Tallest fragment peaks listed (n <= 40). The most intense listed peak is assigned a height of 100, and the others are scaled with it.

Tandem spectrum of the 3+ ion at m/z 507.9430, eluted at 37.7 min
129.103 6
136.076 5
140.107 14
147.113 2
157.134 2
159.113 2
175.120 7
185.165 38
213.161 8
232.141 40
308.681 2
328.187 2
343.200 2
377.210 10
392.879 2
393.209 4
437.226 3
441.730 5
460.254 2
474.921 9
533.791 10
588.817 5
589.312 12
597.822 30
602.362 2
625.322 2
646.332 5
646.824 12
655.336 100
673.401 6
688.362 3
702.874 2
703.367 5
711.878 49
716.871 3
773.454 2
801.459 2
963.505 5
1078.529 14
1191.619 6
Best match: VLDQK[+56.0262]EHRLDGR [0.90]
Modifications: propionylation on K5
Molecular formula: C64H108N22O21
Explained intensity: 81%
Backbone bonds with an ion: 10 of 11
Measured neutral mass: 1520.807 Da
Order not fixed by the main ion series: L9-D10
Annotation: 175.120: y1; 232.141: y2; 460.254: y4; 308.681: y5++; 377.210: y6++; 441.730: y7++; 533.791: y8++; 597.822: y9++; 655.336: y10++; 437.226: y10+++; 711.878: y11++; 474.921: y11+++; 213.161: b2; 328.187: b3; 588.817: y9-H2O++; 589.312: y9-NH3++; 646.332: y10-H2O++; 646.824: y10-NH3++; 702.874: y11-H2O++; 703.367: y11-NH3++; 185.165: a2

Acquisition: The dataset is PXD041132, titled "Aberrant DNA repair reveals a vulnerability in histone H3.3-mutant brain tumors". Material from Homo sapiens was analysed. Experimental condition: strain: U2OS; material: cells (histone gel bands from total extract). The proteins were cleaved with trypsin. Instrument: Q Exactive HF, HCD.